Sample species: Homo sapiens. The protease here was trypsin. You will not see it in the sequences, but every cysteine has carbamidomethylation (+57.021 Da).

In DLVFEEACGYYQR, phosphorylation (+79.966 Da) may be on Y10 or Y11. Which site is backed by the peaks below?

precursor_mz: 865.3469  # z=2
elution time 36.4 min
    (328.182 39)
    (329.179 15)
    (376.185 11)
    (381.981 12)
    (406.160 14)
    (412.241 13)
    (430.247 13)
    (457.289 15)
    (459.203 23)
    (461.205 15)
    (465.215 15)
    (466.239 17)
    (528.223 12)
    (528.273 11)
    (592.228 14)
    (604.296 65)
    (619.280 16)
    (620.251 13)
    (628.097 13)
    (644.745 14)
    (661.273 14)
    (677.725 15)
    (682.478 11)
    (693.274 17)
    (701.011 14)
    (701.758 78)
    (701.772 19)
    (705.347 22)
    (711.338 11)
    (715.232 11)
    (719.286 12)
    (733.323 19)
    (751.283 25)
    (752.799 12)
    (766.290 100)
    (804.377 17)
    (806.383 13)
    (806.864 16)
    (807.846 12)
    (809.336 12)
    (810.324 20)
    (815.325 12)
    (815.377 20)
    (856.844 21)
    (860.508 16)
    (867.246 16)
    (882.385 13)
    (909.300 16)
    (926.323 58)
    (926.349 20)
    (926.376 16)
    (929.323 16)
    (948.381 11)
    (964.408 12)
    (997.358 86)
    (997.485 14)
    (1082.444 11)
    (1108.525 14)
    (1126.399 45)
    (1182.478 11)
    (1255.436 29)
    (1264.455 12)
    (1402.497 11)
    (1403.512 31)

The signal assigned to y3 at 466.239 and b10 at 1264.455 is compatible with Y10 and not with Y11. The site turns out to be Y10: DLVFEEACGY[+79.9663]YQR.

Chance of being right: 99%
Peak identities: y3 466.239, y5 766.290, y6 926.323, y7 997.358, y8 1126.399, y9 1255.436, y10 1402.497, y10²⁺ 701.758, y11²⁺ 751.283, y12²⁺ 807.846, b3 328.182, b5 604.296, b7 804.377, b8 964.408, b10 1264.455, y6-NH3 909.300, prec-NH3²⁺ 856.844, internal-VFE 376.185, internal-FEE 406.160